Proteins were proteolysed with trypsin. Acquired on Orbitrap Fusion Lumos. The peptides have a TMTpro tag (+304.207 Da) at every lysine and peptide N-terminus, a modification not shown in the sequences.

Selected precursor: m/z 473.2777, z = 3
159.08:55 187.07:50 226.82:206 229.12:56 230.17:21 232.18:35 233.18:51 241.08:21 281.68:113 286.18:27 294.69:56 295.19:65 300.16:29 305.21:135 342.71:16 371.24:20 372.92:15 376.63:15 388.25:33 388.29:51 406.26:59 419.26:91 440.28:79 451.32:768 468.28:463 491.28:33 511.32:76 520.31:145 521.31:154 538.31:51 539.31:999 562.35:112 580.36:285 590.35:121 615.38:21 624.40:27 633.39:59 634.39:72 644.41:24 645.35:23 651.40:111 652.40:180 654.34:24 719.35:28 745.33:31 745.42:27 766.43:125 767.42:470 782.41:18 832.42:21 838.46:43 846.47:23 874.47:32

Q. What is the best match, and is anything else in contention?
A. YAIDAEK
Confidence: 99%

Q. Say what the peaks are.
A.
539.31  b2
451.32  y1
767.42  b4
468.28  b1
580.36  y2
652.40  b3
521.31  b2-H2O
305.21  tag ion
766.43  y4
281.68  y2-H2O^2
562.35  y2-H2O
651.40  y3
440.28  a1
511.32  a2
634.39  b3-H2O
633.39  y3-H2O
229.12  internal ID
159.08  internal DA-CO
187.07  internal DA
838.46  b5
300.16  internal AID
624.40  a3

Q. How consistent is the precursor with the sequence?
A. Since the calculated m/z is 473.2776, the error works out to +0.2 ppm.

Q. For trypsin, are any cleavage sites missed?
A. The peptide contains none.

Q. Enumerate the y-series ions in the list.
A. y1, y2, y3 and y4.